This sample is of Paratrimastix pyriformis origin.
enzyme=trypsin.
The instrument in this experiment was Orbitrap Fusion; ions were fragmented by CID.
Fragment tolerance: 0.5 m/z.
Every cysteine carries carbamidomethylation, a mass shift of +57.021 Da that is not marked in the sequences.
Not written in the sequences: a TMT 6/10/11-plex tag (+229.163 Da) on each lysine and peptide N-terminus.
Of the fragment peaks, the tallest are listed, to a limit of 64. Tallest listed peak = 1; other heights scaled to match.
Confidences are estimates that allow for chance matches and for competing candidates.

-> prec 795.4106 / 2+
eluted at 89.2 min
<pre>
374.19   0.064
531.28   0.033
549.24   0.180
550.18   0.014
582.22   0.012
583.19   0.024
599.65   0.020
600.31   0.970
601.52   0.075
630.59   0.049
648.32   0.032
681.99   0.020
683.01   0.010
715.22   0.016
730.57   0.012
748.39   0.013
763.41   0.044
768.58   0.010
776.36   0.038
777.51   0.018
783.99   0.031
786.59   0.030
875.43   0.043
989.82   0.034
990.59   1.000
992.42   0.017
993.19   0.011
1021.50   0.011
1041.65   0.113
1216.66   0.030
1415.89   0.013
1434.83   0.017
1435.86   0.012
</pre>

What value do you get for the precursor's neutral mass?
Taking the proton mass 1.00728 off the m/z and then multiplying by 2 gives 1588.807 Da.

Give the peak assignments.
y3 at 374.19, y5 at 600.31, y9 at 1041.65, b3 at 549.24, b4 at 648.32, b5 at 776.36, b6 at 875.43, b7 at 990.59, b9 at 1216.66, y5-NH3 at 583.19, b3-H2O at 531.28, p-H2O++ at 786.59, b3 M+1 at 550.18, b5 M+1 at 777.51

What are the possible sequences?
GFDVQVDPEAQR
How sure: almost certain
Alternatives: none

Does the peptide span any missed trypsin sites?
Zero.

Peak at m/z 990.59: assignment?
You are looking at b7 at m/z 990.59, which corresponds to the first 7 residues (GFDVQVD), charge 1+.

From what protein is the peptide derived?
Eukaryotic translation initiation factor 5B (PAPYR_201, A0ABQ8UV46), residues 818 to 829.

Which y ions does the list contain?
y3, y5 and y9.